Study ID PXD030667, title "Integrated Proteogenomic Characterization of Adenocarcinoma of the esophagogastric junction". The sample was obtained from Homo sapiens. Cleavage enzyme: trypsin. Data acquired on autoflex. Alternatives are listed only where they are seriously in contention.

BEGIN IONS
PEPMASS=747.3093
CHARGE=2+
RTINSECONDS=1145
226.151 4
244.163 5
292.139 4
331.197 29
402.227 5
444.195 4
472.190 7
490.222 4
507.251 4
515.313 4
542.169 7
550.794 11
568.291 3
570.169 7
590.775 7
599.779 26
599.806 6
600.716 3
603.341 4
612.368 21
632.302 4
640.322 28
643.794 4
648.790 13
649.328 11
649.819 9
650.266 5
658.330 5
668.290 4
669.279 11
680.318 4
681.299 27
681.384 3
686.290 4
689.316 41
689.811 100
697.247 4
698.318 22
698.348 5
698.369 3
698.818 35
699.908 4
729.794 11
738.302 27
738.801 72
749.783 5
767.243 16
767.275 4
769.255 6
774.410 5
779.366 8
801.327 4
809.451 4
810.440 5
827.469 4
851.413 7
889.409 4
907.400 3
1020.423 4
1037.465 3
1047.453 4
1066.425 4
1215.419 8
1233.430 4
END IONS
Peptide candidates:
1. QS[Phospho]PGHQS[Phospho]PLASPK: confident
Mods: phosphorylation on S2 and phosphorylation on S7; Molecular formula: C57H94N18O25P2; Matched intensity: 42%; Cleavages seen: 7 of 12; Protein: Zinc finger protein 687 (ZNF687, Q8N1G0); Location: 265-277; Taxon: Homo sapiens; Observed mass: 1492.604 Da
Fragment ions: y2 = 244.163; y3 = 331.197; y4 = 402.227; y5 = 515.313; y6 = 612.368; y7 = 779.366; y11 2+ = 599.779; y2-H2O = 226.151; y7-H3PO4 = 681.384; y8-H3PO4 = 809.451; y8-H2O = 889.409; y11-H3PO4 2+ = 550.794; y11-H2O 2+ = 590.775; b5-NH3 = 570.169; b6-H2O = 697.247; b11-NH3 = 1233.430; prec-H3PO4 2+ = 698.318; prec-H2O 2+ = 738.302; prec-NH3 2+ = 738.801; internal PGH = 292.139; prec-H3PO4 2+ isotope = 698.818